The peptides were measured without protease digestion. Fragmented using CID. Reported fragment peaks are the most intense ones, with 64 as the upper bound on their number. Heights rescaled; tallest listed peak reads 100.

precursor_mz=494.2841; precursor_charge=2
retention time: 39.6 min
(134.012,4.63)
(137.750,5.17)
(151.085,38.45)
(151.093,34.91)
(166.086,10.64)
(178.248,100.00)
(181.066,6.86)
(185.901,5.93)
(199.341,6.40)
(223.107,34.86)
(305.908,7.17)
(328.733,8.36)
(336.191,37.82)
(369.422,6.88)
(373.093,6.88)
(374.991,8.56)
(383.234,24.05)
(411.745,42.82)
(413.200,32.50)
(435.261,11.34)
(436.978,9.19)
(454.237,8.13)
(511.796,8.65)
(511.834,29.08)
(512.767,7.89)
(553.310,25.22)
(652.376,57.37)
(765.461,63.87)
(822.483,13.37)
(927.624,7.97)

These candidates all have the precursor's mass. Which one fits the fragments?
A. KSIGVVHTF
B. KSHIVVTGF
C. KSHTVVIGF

C, sequence KSHTVVIGF. Matched b and y ions stand at 3 for A, 6 for B and 11 for C.

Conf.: 99%
Marked peaks: {"166.09": "y1", "223.11": "y2", "336.19": "y3", "383.23": "b7^2", "411.75": "b8^2", "435.26": "y4", "454.24": "b4", "553.31": "b5", "652.38": "b6", "765.46": "b7", "822.48": "b8"}